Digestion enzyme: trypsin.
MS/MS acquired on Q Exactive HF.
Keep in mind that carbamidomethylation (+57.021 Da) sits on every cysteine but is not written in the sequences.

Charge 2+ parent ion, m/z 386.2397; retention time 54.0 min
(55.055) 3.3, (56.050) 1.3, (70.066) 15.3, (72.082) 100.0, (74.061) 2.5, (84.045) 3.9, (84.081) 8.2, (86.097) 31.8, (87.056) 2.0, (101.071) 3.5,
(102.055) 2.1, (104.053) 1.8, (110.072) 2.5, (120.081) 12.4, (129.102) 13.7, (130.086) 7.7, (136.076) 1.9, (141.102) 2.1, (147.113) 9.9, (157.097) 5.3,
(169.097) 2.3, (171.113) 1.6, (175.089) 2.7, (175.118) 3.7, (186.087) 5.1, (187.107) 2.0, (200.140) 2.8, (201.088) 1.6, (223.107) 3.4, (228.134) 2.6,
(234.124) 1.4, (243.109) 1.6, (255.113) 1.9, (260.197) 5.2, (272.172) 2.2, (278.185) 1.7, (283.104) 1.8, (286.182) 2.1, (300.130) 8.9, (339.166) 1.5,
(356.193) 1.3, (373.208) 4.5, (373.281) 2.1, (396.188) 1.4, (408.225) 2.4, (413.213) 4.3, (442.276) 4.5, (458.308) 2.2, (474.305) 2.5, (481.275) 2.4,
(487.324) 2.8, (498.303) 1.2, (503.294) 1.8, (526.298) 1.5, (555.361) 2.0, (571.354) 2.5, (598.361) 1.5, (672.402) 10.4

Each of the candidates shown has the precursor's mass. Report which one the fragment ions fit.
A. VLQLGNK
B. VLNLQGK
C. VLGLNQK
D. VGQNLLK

D: VGQNLLK. b and y ions matched: 2 for A, 2 for B, 2 for C and 6 for D.

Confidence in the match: 99%
Labelled peaks: y1 at 147.113, y2 at 260.197, y3 at 373.281, y4 at 487.324, y6 at 672.402, b2 at 157.097, y1-NH3 at 130.086, y5-NH3 at 598.361, a2 at 129.102, internal GQ at 186.087, internal NL-CO at 200.140, internal NL at 228.134, internal QN at 243.109, internal GQN at 300.130, internal QNL at 356.193, internal GQNL at 413.213, imm. V at 72.082, imm. Q-NH3 at 84.045, imm. K-NH3 at 84.081, imm. L/I at 86.097, imm. N at 87.056, imm. Q at 101.071